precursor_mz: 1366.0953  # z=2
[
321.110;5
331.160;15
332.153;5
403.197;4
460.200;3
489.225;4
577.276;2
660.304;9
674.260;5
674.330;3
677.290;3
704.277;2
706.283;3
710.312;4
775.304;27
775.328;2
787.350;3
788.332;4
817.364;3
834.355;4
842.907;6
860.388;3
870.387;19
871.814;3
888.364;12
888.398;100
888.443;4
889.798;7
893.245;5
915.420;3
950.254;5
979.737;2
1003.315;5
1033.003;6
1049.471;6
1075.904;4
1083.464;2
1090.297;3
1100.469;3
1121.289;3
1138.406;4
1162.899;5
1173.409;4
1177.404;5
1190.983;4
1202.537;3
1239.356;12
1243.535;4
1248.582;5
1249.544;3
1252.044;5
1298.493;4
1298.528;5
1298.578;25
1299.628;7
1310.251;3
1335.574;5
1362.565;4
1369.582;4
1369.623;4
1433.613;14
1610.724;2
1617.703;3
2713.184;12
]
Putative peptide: EATGESEALPDFDAPPSEPNTSSATPN [good]
Modifications: none
Error: -0.7 ppm
Cleavages seen: 8 of 26
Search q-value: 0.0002
From protein: Outer membrane lipoprotein (CCNA_03806, A0A0H3CCK7)
Location: 259-285
Peptide ends: one end was not made by the enzyme
Annotated peaks: 888.398 -> b9; 775.304 -> b8; 1298.578 -> y13; 870.387 -> b9-H2O; 331.160 -> y3; 1433.613 -> b14; 489.225 -> y5; 1362.565 -> b13; 1369.623 -> y14; 1100.469 -> b11; 704.277 -> b7

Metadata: Material from Caulobacter vibrioides NA1000 was analysed. Recorded for this sample: strain: NA1000; medium: PYE. Digestion: trypsin. Mass spectrometer: timsTOF Pro.